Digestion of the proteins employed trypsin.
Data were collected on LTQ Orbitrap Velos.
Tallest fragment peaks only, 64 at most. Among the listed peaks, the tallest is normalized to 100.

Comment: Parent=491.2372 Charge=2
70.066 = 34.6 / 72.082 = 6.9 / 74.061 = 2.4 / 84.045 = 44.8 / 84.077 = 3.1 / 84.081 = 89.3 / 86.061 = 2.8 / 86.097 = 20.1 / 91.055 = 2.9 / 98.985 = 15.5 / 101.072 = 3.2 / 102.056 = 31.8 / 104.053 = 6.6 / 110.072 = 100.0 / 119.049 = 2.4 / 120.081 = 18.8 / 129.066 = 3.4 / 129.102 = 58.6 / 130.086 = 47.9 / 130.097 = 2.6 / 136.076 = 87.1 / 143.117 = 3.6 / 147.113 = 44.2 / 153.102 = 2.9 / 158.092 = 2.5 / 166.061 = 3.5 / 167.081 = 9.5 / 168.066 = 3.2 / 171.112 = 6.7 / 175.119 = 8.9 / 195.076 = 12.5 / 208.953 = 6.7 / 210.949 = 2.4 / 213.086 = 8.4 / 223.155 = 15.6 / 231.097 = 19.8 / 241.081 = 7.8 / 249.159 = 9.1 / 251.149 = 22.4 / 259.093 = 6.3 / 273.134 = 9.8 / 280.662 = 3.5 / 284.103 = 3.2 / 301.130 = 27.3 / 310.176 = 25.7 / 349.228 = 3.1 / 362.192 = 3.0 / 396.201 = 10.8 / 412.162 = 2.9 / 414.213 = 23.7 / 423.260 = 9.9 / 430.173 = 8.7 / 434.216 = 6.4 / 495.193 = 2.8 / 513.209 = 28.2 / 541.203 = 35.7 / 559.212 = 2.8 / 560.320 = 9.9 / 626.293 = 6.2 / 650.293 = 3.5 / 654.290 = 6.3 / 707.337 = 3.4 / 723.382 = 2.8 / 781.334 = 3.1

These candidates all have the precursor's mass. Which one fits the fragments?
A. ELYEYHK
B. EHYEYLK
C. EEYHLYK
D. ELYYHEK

Candidate C, EEYHLYK.

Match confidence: 98%
Peak identities: E-H2O immonium at 84.045; K-NH3 immonium at 84.081; L/I immonium at 86.097; a1 at 102.056; H immonium at 110.072; y1-H2O at 129.102; y1-NH3 at 130.086; Y immonium at 136.076; y1 at 147.113; internal HL-CO at 223.155; a2 at 231.097; b2-H2O at 241.081; internal HL at 251.149; b2 at 259.093; internal YH-CO at 273.134; y4++ at 280.662; internal YH at 301.130; y2 at 310.176; y5++ at 362.192; internal EYH-H2O at 412.162; internal YHL at 414.213; y3 at 423.260; internal EYH at 430.173; b4-H2O at 541.203; b4 at 559.212; y4 at 560.320; b5-H2O at 654.290; y5 at 723.382